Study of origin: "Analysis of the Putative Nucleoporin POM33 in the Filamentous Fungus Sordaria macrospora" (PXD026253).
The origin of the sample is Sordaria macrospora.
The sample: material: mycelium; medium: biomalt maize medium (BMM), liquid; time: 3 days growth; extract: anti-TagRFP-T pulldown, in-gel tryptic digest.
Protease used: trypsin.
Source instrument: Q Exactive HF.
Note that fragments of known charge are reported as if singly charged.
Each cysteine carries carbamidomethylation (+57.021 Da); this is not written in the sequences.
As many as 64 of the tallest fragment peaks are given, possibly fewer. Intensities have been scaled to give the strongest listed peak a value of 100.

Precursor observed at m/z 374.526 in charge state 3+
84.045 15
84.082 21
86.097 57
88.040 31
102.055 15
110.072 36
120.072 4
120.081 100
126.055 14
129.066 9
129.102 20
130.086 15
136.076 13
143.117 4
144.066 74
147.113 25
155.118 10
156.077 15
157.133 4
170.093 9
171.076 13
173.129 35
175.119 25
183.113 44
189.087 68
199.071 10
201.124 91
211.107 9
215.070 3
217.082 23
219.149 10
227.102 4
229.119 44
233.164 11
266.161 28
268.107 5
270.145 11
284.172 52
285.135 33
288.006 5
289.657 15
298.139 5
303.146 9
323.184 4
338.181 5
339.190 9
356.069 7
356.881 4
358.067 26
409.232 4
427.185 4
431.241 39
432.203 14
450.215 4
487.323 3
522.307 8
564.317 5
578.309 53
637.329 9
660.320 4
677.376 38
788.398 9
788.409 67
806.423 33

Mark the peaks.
[(147.113, "y1"), (284.172, "y2"), (431.241, "y3"), (578.309, "y4"), (289.657, "y4^2+"), (677.376, "y5"), (339.190, "y5^2+"), (806.423, "y6"), (217.082, "b2"), (129.102, "y1-H2O"), (130.086, "y1-NH3"), (266.161, "y2-H2O"), (788.409, "y6-H2O"), (199.071, "b2-H2O"), (298.139, "b3-H2O"), (427.185, "b4-H2O"), (88.040, "a1"), (189.087, "a2"), (173.129, "int TV-CO"), (183.113, "int TV-H2O"), (201.124, "int TV"), (211.107, "int VE-H2O"), (229.119, "int VE"), (285.135, "int FH"), (432.203, "int FFH"), (84.045, "imm(E-H2O)"), (84.082, "imm(K-NH3)"), (102.055, "imm(E)"), (110.072, "imm(H)"), (120.081, "imm(F)")]

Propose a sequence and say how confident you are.
DTVEVFFHK - 99%

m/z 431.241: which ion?
It is y3 at m/z 431.241: the last 3 residues (FHK), charge 1+.

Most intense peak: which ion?
m/z 120.081 is labelled imm(F), which refers to the immonium ion of phenylalanine.